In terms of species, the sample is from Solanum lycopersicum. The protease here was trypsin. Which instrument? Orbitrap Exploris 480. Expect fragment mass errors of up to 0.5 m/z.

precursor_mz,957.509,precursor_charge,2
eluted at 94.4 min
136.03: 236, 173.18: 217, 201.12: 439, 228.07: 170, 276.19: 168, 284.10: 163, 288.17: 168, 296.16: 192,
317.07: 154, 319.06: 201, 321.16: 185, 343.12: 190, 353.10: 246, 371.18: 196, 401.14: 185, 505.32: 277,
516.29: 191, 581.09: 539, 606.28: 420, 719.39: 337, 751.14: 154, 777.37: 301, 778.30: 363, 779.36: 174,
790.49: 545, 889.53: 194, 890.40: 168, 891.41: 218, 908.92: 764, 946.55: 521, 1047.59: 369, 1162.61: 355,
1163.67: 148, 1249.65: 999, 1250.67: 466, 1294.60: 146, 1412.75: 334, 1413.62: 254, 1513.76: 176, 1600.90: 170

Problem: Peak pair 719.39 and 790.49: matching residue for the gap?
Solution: Delta = 71.10; match: alanine (A) (residue mass 71.04).

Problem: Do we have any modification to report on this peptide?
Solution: No modification to report.

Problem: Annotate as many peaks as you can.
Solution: 317.07 y3 +AVK, 505.32 y5 +ST, 606.28 y6 +T, 719.39 y7 +L, 790.49 y8 +A, 889.53 y9 +V, 946.55 y10 +G, 1047.59 y11 +T, 1162.61 y12 +D, 1249.65 y13 +S, 1412.75 y14 +Y, 1513.76 y15 +T, 1600.90 y16 +S, 201.12 b2 +LS, 401.14 b4 +IS, 228.07 y2-H2O, 296.16 b3-H2O, 173.18 a2, 136.03 imm. Y, 1163.67 y12 iso1, 1250.67 y13 iso1, 1413.62 y14 iso1

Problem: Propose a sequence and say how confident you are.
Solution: LSISTYSDTGVALTSTAVK
ID confidence: very high

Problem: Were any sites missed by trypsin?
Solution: No, none.